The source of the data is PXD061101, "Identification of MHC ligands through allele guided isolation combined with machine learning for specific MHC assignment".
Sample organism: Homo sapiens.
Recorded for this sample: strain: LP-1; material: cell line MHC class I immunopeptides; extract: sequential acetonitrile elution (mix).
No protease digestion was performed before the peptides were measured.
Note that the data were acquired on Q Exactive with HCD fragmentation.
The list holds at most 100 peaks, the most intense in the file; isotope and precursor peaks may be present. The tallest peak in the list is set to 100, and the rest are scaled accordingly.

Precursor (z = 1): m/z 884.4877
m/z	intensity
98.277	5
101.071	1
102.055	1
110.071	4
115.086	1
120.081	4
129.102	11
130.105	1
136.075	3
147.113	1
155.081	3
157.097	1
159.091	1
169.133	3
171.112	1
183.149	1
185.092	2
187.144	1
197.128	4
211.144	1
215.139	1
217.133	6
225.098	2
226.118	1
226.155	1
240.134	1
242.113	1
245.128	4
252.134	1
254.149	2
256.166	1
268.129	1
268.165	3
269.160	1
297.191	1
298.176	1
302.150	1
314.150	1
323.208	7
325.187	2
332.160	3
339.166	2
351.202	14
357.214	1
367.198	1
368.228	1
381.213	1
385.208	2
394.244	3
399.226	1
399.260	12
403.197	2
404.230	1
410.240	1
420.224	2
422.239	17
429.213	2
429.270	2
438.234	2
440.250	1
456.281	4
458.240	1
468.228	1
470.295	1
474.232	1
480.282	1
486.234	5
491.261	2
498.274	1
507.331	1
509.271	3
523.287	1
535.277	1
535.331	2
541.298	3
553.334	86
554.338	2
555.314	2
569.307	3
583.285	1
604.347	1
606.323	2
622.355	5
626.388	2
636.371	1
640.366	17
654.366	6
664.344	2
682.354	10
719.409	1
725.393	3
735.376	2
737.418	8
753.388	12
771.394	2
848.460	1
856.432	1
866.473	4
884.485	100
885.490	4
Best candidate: FPSPGPVAL (99%)
Mods: none; Elemental formula: C43H65N9O11; Theoretical neutral mass: 883.4804 Da; Precursor error: +0.1 ppm; Share of listed intensity explained: 76%; Bond coverage: 8 of 8; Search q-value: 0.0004; Protein match: Phospholipid scramblase 3 (PLSCR3, Q9NRY6); Residues whose order the peaks leave open: none
Marked peaks:
  884.49 precursor
  553.33 y6
  640.37 y7
  422.24 internal-PGPVA
  351.20 internal-PGPV
  399.26 y4
  753.39 b8
  682.35 b7
  737.42 y8
  217.13 a2
  486.23 b5
  622.36 y7-H2O
  197.13 internal-PV
  120.08 Imm-F
  245.13 b2
  885.49 precursor isotope
  456.28 y5
  866.47 precursor-H2O
  169.13 internal-PV-CO
  725.39 a8
  268.17 internal-PVA
  332.16 b3
  155.08 internal-PG
  429.21 b4
  325.19 internal-GPVA
  254.15 internal-GPV
  554.34 y6 isotope
  185.09 internal-PS
  339.17 internal-PSPG
  664.34 b7-H2O
  735.38 b8-H2O
  252.13 internal-PGP
  719.41 y8-H2O
  242.11 internal-SPG
  157.10 internal-PS-CO
  458.24 a5
  468.23 b5-H2O
  583.29 b6
  171.11 internal-VA